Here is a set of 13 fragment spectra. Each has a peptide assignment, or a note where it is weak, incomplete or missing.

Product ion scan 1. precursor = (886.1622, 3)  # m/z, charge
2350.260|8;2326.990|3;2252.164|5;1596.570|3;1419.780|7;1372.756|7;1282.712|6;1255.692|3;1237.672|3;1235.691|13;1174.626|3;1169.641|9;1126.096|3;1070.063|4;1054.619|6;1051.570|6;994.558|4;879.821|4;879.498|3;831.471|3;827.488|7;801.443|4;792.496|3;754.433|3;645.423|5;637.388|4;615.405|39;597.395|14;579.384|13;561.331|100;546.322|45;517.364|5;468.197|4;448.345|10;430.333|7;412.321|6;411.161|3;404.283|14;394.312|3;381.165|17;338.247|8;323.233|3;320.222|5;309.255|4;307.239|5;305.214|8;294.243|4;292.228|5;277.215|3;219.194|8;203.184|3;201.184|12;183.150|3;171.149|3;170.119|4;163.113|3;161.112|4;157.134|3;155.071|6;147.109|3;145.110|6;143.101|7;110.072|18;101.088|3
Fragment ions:
* 1051.570 = y10
* 1235.691 = b9
* 1419.780 = b11
* 879.498 = p-H2O^3
* 879.821 = p-NH3^3
* 305.214 = intact tag
Interpretation: [iTRAQ8plex]-ASMAAVLTWALALLSAFSATQAR via the M+2 peak
How sure: toss-up, 45%
Could also be: [iTRAQ8plex]-SLSTAPVVQPLSIQDLVREGSR - long shot, 15%

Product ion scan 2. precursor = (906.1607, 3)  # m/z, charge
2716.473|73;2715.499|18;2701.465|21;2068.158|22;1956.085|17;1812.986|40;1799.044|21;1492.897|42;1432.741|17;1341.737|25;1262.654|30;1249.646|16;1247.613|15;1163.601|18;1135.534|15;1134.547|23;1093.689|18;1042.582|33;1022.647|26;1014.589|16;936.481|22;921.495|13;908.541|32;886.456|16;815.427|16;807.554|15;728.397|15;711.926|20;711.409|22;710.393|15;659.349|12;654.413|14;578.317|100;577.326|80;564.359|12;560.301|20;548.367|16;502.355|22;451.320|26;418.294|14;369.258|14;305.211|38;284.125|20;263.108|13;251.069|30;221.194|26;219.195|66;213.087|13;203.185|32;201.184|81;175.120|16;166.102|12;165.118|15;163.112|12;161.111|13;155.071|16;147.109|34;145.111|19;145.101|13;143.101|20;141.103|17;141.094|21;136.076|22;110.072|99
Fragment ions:
* 175.120 = y1
* 936.481 = y7
* 1163.601 = y9
* 1262.654 = y10
* 1432.741 = y12
* 1042.582 = b6
* 1341.737 = b9
* 1014.589 = a6
* 2716.473 = p
* 110.072 = imm H
* 136.076 = imm Y
Interpretation: TK[iTRAQ8plex]LEEHLEGIVNIFHQYSVR
How sure: toss-up, 55%
Could also be: -

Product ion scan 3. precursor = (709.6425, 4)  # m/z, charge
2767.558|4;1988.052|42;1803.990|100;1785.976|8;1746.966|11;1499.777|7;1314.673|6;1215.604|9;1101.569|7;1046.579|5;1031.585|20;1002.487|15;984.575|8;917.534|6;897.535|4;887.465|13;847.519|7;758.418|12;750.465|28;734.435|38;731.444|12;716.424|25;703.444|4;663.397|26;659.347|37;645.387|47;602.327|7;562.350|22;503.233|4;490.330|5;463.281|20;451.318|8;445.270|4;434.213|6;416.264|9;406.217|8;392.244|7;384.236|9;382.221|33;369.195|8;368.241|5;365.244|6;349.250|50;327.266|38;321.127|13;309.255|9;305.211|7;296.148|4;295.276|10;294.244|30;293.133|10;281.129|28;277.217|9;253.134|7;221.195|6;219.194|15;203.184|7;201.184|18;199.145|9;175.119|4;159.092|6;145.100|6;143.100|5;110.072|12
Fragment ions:
* 175.119 = y1
* 392.244 = b1
* 463.281 = b2
* 663.397 = b4
* 1031.585 = b15^2
* 445.270 = b2-H2O
* 645.387 = b4-H2O
* 305.211 = intact tag
Interpretation: [iTRAQ8plex]-SASLK[iTRAQ8plex]NVDAAVSPRGAAAQ[Deamidated]AGER
How sure: long shot, 35%
Could also be: [iTRAQ8plex]-SASLK[iTRAQ8plex]NVDAAVSPRGAAAQAGER via the M+1 peak - long shot, 25%; [iTRAQ8plex]-SASLK[iTRAQ8plex]N[Deamidated]VDAAVSPRGAAAQAGER - long shot, 15%

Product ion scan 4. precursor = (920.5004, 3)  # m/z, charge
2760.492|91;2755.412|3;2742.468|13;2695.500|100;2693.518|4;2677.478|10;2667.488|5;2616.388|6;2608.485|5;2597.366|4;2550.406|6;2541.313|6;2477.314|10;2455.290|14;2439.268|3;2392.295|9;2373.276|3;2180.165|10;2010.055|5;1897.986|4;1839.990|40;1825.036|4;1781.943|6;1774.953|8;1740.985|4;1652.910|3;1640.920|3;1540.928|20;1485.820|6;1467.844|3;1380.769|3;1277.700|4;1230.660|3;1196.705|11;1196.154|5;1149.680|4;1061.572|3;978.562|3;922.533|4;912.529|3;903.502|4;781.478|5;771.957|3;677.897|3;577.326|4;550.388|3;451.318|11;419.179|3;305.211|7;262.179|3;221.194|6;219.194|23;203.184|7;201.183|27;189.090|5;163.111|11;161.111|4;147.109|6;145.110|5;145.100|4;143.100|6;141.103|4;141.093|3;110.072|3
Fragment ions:
* 451.318 = y1
* 1196.705 = y7
* 1652.910 = y11
* 1781.943 = y12
* 2010.055 = y14
* 2180.165 = y16
* 978.562 = b6
* 305.211 = intact tag
Interpretation: M[Oxidation]K[iTRAQ8plex]GLIDEVNQDFTNRINK[iTRAQ8plex]
How sure: likely, 70%
Could also be: -

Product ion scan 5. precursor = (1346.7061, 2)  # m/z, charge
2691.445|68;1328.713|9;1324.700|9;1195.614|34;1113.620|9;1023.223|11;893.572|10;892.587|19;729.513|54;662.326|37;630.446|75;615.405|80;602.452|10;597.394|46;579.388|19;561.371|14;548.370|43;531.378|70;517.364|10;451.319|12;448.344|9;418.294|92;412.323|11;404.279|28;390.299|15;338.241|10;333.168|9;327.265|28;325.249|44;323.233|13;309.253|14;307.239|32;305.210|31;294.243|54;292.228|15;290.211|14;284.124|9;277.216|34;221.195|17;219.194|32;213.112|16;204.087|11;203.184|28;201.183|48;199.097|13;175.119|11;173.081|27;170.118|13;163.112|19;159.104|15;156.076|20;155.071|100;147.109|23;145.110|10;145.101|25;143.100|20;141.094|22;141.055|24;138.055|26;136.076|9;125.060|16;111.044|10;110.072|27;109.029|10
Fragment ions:
* 175.119 = y1
* 418.294 = b1
* 531.378 = b2
* 630.446 = b3
* 729.513 = b4
* 390.299 = a1
* 602.452 = a3
* 305.210 = intact tag
Interpretation: [iTRAQ8plex]-LLVVPENENRM[Oxidation]EDRLAETSR via the M+1 peak
How sure: long shot, 30%
Could also be: [iTRAQ8plex]-LLVVP[Oxidation]ENENRMEDRLAETSR via the M+1 peak - long shot, 30%

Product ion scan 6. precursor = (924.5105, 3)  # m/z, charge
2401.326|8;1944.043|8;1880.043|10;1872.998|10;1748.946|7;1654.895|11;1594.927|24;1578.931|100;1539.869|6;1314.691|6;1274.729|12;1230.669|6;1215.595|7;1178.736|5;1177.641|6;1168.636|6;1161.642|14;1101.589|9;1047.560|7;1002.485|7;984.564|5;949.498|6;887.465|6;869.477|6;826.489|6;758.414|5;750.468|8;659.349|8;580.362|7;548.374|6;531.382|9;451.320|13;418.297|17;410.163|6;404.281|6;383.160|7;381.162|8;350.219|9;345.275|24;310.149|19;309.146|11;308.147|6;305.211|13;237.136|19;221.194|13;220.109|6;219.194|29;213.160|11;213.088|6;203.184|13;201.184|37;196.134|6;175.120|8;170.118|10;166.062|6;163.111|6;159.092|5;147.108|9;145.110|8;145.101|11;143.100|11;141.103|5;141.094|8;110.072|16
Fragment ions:
* 451.320 = y1
* 580.362 = y2
* 1230.669 = y8
* 1168.636 = y15^2
* 1178.736 = b5
* 1539.869 = b8
* 1654.895 = b9
* 1872.998 = b11
* 1944.043 = b12
* 1880.043 = b12-CH4SO
* 305.211 = intact tag
Interpretation: [iTRAQ8plex]-EQLK[iTRAQ8plex]AVM[Oxidation]DDFAAFVEK[iTRAQ8plex] via the M+2 peak
How sure: very likely, 85%
Could also be: -

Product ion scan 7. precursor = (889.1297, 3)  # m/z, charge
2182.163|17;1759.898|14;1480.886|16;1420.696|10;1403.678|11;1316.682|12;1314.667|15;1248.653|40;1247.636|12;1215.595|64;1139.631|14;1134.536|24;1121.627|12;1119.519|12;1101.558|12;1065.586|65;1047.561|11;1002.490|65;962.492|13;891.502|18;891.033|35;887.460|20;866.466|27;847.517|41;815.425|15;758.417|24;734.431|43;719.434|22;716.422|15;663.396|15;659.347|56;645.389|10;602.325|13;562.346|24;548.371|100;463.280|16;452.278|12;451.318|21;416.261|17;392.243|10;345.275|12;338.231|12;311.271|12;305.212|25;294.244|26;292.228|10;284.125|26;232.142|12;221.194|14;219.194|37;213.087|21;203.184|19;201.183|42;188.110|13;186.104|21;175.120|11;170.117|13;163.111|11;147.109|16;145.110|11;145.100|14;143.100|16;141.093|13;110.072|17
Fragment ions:
* 175.120 = y1
* 232.142 = y2
* 866.466 = y8
* 887.460 = y15^2
* 891.502 = b5
* 1314.667 = y11-H2O
* 305.212 = intact tag
Interpretation: [iTRAQ8plex]-LESAWADRVRYM[Oxidation]VVVYSSGR via the M+1 peak
How sure: toss-up, 45%
Could also be: -

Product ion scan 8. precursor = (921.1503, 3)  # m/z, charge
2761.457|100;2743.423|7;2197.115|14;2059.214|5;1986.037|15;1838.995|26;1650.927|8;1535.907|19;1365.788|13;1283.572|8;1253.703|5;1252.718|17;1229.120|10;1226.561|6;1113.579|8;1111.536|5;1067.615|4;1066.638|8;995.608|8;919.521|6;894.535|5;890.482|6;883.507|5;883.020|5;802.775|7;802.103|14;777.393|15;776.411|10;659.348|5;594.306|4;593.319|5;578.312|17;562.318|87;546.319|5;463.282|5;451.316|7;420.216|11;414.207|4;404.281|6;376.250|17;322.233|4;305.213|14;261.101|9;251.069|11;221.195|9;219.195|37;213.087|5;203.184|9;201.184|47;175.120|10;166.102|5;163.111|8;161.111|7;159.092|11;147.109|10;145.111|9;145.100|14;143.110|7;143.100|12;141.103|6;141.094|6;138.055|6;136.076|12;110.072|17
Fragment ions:
* 175.120 = y1
* 894.535 = y4
* 995.608 = y5
* 1066.638 = y6
* 1252.718 = y7
* 1365.788 = y8
* 1535.907 = y10
* 2197.115 = y16
* 376.250 = b1
* 463.282 = b2
* 776.411 = b5
* 1111.536 = b8
* 546.319 = b3-H2O
* 136.076 = imm Y
* 159.092 = imm W
* 305.213 = intact tag
Interpretation: [iTRAQ8plex]-ASTPN[Deamidated]GYDNGIIWATWK[iTRAQ8plex]TR via the M+1 peak
How sure: likely, 75%
Could also be: [iTRAQ8plex]-ASTPNGYDN[Deamidated]GIIWATWK[iTRAQ8plex]TR via the M+1 peak - long shot, 15%

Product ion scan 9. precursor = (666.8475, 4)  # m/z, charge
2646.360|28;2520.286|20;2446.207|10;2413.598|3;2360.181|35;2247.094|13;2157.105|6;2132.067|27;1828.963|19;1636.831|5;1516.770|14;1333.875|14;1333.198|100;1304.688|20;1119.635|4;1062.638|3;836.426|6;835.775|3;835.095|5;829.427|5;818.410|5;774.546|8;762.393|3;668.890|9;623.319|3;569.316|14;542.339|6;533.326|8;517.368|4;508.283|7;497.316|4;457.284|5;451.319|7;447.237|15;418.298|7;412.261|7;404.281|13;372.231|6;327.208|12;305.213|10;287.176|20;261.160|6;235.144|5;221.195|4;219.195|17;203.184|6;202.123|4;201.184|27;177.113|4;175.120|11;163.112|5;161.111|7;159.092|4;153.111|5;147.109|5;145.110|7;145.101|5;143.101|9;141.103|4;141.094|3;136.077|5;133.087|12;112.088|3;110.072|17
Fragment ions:
* 175.120 = y1
* 623.319 = y5
* 1304.688 = y11
* 1516.770 = y13
* 1828.963 = y16
* 2132.067 = y19
* 2247.094 = y20
* 418.298 = b1
* 533.326 = b2
* 836.426 = b5
* 2157.105 = b17
* 762.393 = y6-NH3
* 110.072 = imm H
* 112.088 = imm R-NH3
* 305.213 = intact tag
Interpretation: [iTRAQ8plex]-IDSSEGVRPDGFAHIRDFVSR
How sure: very likely, 90%
Could also be: -

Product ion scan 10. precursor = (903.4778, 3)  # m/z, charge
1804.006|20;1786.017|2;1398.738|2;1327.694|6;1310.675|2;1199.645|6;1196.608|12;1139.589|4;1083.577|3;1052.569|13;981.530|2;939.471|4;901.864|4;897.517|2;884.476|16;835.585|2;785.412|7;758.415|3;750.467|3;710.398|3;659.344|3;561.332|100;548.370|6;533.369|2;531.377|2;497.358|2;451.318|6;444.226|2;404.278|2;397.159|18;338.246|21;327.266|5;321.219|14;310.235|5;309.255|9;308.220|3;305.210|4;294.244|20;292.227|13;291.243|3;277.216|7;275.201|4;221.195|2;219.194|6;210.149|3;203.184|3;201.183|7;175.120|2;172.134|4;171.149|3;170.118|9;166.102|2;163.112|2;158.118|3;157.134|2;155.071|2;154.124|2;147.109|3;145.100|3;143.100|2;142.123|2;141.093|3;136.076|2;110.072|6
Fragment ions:
* 175.120 = y1
* 710.398 = y5
* 939.471 = y7
* 1139.589 = y9
* 1196.608 = y10
* 785.412 = b4
* 884.476 = b5
* 981.530 = b6
* 1052.569 = b7
* 1199.645 = b8
* 1327.694 = b9
* 1398.738 = b10
* 1310.675 = b9-NH3
* 110.072 = imm H
Interpretation: [iTRAQ8plex]-HVEDVPAFQALGSLNDLQFFR via the M+1 peak
How sure: near certain, 99%
Could also be: -

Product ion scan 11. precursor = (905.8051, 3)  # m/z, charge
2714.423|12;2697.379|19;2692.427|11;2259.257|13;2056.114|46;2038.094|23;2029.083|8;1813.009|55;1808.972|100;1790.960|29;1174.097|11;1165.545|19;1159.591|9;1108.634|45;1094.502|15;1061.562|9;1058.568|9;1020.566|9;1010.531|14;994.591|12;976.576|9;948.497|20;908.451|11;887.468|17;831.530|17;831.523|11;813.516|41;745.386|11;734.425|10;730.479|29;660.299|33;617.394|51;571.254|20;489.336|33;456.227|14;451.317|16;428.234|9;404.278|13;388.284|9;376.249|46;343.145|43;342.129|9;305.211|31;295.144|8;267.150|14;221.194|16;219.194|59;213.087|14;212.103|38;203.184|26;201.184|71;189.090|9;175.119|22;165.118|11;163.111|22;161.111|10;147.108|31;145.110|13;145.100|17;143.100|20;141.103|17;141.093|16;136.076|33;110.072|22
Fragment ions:
* 660.299 = y6
* 376.249 = b1
* 489.336 = b2
* 617.394 = b3
* 730.479 = b4
* 831.523 = b5
* 994.591 = b6
* 1108.634 = b7
* 2056.114 = b13
* 813.516 = b5-H2O
* 976.576 = b6-H2O
* 2038.094 = b13-H2O
* 342.129 = internal PDE
* 343.145 = internal PNM
* 456.227 = internal PNMI
* 571.254 = internal PNMID
* 948.497 = internal PDESSK[iTRAQ8plex]
* 136.076 = imm Y
* 305.211 = intact tag
Interpretation: [iTRAQ8plex]-AIQLTYNPDESSK[iTRAQ8plex]PNMIDA
How sure: very likely, 90%
Could also be: -

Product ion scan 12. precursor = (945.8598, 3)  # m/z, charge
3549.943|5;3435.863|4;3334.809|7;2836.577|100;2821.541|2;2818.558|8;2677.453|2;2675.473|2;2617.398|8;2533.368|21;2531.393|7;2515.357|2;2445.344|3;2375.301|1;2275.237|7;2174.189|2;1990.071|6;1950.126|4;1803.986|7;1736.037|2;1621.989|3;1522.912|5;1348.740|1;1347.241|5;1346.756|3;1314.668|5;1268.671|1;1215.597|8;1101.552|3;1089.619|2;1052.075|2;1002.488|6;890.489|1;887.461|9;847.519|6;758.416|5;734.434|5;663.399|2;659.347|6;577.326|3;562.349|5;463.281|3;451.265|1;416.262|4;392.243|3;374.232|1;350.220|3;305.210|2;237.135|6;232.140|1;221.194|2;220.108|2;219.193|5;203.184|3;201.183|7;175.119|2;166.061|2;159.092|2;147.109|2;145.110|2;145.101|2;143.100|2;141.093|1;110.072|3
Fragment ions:
* 175.119 = y1
* 392.243 = b1
* 463.281 = b2
* 663.399 = b4
* 2531.393 = b21
* 305.210 = intact tag
Interpretation: [iTRAQ8plex]-SASLK[iTRAQ8plex]NVDAAVSPRGAAAQAGER via the M+1 peak
How sure: toss-up, 60%
Could also be: -

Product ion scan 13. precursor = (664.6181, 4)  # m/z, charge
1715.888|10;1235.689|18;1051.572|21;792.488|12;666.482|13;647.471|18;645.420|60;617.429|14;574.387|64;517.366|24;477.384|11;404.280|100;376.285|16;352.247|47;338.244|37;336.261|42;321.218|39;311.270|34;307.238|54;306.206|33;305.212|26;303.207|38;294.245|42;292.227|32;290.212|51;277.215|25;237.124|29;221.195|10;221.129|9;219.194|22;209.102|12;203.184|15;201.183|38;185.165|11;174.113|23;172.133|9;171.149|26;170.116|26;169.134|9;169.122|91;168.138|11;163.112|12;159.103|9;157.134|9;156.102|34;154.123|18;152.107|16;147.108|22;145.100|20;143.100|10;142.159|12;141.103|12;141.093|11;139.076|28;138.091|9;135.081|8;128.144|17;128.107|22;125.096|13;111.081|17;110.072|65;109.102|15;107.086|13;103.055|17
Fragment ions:
* 1051.572 = y10
* 1235.689 = b9
* 305.212 = intact tag
Interpretation: [iTRAQ8plex]-ASMAAVLTWALALLSAFSATQAR via the M+1 peak
How sure: toss-up, 40%
Could also be: -

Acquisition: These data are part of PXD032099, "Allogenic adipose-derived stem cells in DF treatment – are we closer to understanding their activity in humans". The sample was taken from Homo sapiens. Cleavage enzyme: trypsin. The spectra were recorded on Q Exactive. Processing: isotope clusters collapsed and converted to charge 1; other peaks left as measured.